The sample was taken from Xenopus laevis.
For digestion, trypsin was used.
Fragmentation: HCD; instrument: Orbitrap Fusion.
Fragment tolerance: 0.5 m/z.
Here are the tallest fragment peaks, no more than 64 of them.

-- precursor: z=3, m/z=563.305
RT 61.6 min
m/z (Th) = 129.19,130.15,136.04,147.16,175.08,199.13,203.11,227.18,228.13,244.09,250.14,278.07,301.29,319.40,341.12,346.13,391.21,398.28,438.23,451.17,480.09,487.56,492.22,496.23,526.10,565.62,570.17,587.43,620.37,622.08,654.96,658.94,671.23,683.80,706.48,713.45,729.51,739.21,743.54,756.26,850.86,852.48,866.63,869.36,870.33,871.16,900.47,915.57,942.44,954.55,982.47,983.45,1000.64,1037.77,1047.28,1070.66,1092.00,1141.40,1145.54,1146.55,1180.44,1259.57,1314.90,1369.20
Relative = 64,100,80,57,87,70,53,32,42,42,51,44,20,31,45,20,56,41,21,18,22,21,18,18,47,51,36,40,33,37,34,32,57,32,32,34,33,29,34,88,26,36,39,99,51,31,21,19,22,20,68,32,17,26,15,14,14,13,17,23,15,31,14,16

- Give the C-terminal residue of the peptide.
  Lysine, K.

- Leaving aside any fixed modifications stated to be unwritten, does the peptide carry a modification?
  No, none.

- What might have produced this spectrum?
  TTLLNYILTEQHNK [high, 99%]

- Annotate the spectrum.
  imm. Y (136.04) | y1 (147.16) | a2 (175.08) | b2 (203.11) | y3 (398.28) | y8^2 (492.22) | y12^3 (496.23) | y4 (526.10) | b6 (706.48) | y6-17 (739.21) | y12^2 (743.54) | y6 (756.26) | y7 (869.36) | y7+i (870.33) | y8 (982.47) | y8+i (983.45) | y9 (1145.54) | y10 (1259.57)

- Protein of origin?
  CobW C-terminal domain-containing protein (XELAEV_18006854mg, A0A974E0K7), residues 41 to 54; it is shared, with other genes numbering 2.

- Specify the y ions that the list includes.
  y1, y3, y4, y6, y7, y8, y9, y10 and y12.

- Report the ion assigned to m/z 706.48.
  The ion at m/z 706.48 is b6, corresponding to the first 6 residues (TTLLNY), charge 1+.

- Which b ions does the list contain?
  b2 and b6.